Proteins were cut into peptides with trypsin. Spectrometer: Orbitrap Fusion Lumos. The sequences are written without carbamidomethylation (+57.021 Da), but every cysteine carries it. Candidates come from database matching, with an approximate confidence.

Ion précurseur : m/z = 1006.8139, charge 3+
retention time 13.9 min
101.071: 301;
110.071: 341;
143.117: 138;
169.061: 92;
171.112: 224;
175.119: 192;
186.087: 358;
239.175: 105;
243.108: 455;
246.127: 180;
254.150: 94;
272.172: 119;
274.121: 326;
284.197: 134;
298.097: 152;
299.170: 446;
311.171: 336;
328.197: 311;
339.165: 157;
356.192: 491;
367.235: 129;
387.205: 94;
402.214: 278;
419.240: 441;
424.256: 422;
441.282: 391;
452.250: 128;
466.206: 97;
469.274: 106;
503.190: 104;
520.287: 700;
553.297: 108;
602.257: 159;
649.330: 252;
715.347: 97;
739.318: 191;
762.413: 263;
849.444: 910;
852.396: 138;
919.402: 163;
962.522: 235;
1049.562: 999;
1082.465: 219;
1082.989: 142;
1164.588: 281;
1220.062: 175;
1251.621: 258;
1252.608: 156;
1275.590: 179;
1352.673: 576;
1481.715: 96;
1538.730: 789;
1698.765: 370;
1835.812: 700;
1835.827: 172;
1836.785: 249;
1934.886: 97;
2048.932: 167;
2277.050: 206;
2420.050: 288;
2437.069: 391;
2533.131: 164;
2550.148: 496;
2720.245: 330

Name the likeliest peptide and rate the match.
IGQGILCIDNVHCGETSDSISLETPFR
How sure: secure, 99%

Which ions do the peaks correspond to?
1049.562 y9
849.444 y7
1538.730 y14
520.287 y4
1352.673 y12
2550.148 y22
356.192 b4
243.108 internal GQG
299.170 b3
419.240 y3
2437.069 y21
441.282 a5
1698.765 y15
186.087 internal GQ
110.071 H immonium
2720.245 y24
274.121 internal LC
328.197 a4
101.071 Q immonium
2420.050 y21-NH3
1164.588 y10
402.214 y3-NH3
762.413 y6
1251.621 y11
649.330 y5
962.522 y8
171.112 b2
2277.050 y20
175.119 y1
246.127 internal LC-CO
1275.590 y22^2
1835.827 y16
2048.932 y18
2533.131 y22-NH3
339.165 b4-NH3
298.097 internal HC
143.117 a2
284.197 internal GIL
452.250 b5-NH3
469.274 b5
503.190 internal CIDN
1934.886 y17
466.206 internal DNVH
1481.715 y13
387.205 internal ILC

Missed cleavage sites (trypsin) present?
None were missed.

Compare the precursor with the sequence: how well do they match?
Since the calculated m/z is 1006.8147, the error works out to -0.8 ppm.